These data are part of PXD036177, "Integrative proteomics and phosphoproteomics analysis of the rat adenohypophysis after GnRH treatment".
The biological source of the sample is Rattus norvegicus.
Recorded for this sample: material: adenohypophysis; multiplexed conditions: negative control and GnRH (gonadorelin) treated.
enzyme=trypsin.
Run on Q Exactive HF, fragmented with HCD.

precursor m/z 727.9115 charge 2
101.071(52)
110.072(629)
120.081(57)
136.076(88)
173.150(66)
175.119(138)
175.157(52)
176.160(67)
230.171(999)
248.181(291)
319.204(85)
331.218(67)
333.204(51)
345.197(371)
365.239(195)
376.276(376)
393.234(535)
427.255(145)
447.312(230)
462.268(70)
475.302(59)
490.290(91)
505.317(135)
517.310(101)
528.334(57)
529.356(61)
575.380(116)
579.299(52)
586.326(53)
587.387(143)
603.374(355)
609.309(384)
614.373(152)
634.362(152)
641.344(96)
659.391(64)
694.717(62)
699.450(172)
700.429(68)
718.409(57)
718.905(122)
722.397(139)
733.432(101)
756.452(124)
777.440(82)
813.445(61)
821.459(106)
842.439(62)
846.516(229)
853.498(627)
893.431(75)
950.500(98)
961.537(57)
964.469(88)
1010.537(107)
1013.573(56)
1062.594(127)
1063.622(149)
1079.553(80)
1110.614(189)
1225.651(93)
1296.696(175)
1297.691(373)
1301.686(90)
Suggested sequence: (tmt)-YTDLVEEK(tmt)
Reliability: confident
Formula: C60[13C]8H109N11[15N]2O21; Monoisotopic mass: 1453.8070 Da; Error: +1.0 ppm; Backbone bonds with an ion: 7 of 7; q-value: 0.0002; Source protein: Calpain-6 (Capn6, O88501); Position in protein: 204-211
Peaks accounted for:
136.076  immonium Y
230.171  whole tag
365.239  a1
376.276  y1
393.234  b1
505.317  y2
609.309  b3
634.362  y3
718.905  precursor-H2O 2+
722.397  b4
733.432  y4
821.459  b5
846.516  y5
950.500  b6
961.537  y6
1062.594  y7
1079.553  b7
Probably co-isolated: (tmt)-YPIPPPDAK(tmt), charge 2, m/z 728.44; its peaks: y2 447.312, b2 490.290, b3 603.374, y4 659.391, b4 700.429, y6 853.498